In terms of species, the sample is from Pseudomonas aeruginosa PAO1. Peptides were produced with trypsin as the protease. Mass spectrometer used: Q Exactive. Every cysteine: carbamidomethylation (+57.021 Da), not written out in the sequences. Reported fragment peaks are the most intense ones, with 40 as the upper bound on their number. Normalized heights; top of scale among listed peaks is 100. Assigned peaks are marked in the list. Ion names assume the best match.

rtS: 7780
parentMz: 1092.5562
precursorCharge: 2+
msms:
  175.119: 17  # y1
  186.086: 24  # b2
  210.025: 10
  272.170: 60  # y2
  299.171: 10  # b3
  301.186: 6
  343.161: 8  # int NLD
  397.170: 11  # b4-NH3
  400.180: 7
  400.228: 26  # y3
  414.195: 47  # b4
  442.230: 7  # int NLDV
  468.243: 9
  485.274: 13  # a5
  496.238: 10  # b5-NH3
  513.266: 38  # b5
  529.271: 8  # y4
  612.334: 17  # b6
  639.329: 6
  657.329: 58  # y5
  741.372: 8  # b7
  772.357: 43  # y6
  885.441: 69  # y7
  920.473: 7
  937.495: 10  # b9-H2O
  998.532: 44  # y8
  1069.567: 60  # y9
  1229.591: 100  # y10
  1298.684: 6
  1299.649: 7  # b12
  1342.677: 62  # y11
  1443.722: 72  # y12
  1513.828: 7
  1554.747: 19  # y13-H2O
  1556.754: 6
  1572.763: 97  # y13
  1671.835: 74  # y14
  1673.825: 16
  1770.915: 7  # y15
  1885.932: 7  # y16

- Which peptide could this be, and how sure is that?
  ANLDVVETLCAILDQEQPR
Confidence: 99%